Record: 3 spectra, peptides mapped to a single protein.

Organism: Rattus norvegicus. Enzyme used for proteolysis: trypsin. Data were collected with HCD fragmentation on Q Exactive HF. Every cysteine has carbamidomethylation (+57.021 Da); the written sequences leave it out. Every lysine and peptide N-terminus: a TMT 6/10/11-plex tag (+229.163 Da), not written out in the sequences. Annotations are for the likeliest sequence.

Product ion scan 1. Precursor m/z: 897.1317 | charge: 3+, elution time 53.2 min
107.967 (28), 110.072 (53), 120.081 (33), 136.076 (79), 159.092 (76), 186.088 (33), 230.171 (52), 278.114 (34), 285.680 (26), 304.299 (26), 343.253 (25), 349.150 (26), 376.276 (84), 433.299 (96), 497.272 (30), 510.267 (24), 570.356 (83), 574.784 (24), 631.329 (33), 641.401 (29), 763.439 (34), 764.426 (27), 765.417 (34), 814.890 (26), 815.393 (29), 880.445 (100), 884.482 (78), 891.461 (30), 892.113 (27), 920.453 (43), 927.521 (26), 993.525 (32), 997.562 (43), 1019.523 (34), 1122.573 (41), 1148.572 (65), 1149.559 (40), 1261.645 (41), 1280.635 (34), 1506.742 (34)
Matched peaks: 376.276 is y1 +K | 433.299 is y2 +G | 570.356 is y3 +H | 285.680 is y3(2+) | 641.401 is y4 +A | 884.482 is y6 +NE | 997.562 is y7 +L | 343.253 is b1 +I | 920.453 is b6 | 1019.523 is b7 +V | 1148.572 is b8 +E | 1261.645 is b9 +L | 1506.742 is b11 +MN | 1280.635 is y9-NH3 | 891.461 is p-NH3(3+) | 110.072 is imm H | 120.081 is imm F | 159.092 is imm W | 230.171 is tag ion
Peptide call: IFGEDEVELMNWLNEAHGK
Match probability: 99%
Lower-ranked matches: n/a

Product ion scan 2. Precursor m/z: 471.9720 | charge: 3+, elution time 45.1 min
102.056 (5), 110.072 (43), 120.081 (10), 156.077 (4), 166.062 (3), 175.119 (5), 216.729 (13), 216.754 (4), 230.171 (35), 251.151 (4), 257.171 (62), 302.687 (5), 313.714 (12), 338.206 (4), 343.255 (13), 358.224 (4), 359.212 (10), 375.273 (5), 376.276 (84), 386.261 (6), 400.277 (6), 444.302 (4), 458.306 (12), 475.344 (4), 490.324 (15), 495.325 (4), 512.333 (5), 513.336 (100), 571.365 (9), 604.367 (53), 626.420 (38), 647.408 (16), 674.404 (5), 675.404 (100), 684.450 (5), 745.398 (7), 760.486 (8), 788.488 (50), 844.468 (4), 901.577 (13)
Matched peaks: 376.276 is y1 +K | 513.336 is y2 +H | 257.171 is y2(2+) | 626.420 is y3 +I | 313.714 is y3(2+) | 343.255 is b1 +L | 490.324 is b2 +F | 604.367 is b3 +N | 675.404 is b4 +A | 788.488 is b5 +I | 901.577 is b6 +I | 495.325 is y2-H2O | 647.408 is a4 | 251.151 is int(IH) | 110.072 is imm H | 120.081 is imm F | 230.171 is tag ion
Peptide call: LFNAIIHK
Match probability: 99%
Lower-ranked matches: n/a

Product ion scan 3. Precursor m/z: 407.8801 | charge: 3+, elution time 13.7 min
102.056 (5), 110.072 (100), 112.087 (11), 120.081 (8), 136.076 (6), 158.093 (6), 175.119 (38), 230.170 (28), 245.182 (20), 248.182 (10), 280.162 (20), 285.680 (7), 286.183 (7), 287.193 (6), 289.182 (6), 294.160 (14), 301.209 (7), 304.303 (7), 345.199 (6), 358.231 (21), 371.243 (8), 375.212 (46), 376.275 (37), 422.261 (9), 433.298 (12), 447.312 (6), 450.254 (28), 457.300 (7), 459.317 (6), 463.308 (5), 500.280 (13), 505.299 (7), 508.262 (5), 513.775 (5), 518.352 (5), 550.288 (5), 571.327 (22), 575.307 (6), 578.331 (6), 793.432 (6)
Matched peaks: 175.119 is y1 +R | 287.193 is b1 +G | 450.254 is b2 +Y | 294.160 is b3(2+) +H | 158.093 is y1-NH3 | 371.243 is y3-CH4SO | 500.280 is y4-CH4SO | 422.261 is a2 | 102.056 is imm E | 110.072 is imm H | 112.087 is imm R-NH3 | 136.076 is imm Y | 230.170 is tag ion
Peptide call: GYHAELM[+15.9949]R
Match probability: 95%
Lower-ranked matches: n/a

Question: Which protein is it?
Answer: Dystonin (Dst, A0A8I5ZQD4).